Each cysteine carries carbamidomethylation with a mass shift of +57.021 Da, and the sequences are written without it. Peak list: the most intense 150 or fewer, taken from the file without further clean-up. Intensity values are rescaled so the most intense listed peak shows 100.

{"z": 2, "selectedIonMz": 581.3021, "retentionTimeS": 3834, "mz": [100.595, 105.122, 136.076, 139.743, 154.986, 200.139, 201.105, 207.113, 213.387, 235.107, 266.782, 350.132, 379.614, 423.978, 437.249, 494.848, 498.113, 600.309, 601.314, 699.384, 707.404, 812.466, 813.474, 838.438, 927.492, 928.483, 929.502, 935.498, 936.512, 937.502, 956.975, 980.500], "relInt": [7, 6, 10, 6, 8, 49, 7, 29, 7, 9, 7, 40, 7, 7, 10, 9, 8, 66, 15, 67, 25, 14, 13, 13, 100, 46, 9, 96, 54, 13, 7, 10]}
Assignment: AYDLVYYVR (99%)
Molecular formula: C56H80N12O15; Cleavages seen: 5 of 8; Protein: IgGFc-binding protein (FCGBP, Q9Y6R7); Peptide ends: one end was not made by the enzyme
Ion assignments:
136.076	imm Y
207.113	a(2)
235.107	b(2)
350.132	b(3)
437.249	y(3)
600.309	y(4)
601.314	y(4) iso1
699.384	y(5)
812.466	y(6)
813.474	y(6) iso1
927.492	y(7)

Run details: Organism: Homo sapiens. Recorded for this sample: material: tracheal aspirate; clinical group: intubated premature infant with lung injury. enzyme=trypsin. The spectra come from Q Exactive, and fragmentation was by HCD.